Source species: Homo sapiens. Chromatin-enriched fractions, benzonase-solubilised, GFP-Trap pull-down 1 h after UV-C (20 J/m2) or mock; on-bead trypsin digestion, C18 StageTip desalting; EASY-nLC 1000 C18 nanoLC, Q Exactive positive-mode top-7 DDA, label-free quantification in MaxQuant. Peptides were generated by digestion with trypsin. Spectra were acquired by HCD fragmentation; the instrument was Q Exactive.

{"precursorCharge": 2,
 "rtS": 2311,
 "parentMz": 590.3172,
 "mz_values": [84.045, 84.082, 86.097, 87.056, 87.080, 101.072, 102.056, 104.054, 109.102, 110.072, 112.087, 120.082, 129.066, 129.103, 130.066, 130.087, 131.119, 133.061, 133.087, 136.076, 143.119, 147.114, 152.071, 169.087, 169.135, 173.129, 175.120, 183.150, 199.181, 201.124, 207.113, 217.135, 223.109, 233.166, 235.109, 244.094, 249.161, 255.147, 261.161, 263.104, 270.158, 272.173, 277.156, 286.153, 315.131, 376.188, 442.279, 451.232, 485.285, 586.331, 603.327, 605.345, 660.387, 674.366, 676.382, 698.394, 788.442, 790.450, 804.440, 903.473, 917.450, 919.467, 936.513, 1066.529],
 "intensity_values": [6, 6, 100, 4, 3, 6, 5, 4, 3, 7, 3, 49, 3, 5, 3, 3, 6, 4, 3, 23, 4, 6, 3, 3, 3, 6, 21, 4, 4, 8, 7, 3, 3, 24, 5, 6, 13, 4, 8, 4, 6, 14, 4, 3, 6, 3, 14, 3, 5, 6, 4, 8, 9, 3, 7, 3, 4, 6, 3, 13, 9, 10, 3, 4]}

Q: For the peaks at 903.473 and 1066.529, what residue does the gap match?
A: The separation is 163.056, consistent with tyrosine (Y) at residue mass 163.063.

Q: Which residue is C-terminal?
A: Arginine, i.e. R.

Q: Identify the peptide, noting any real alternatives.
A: LYDTIRNER
Confidence in the match: 0.90
Next best: n/a

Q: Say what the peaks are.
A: {"imm(E-H2O)": 84.05, "imm(L/I)": 86.10, "imm(N)": 87.06, "imm(E)": 102.06, "imm(R-NH3)": 112.09, "imm(Y)": 136.08, "y1": 175.12, "a2": 249.16, "b2": 277.16, "y2-H2O": 286.15, "internal TIRN": 485.29, "y6": 788.44, "y7": 903.47, "y8": 1066.53}

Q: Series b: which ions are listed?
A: b2.

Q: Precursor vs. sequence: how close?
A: The mass error is +13.1 ppm, as the calculated m/z is 590.3095.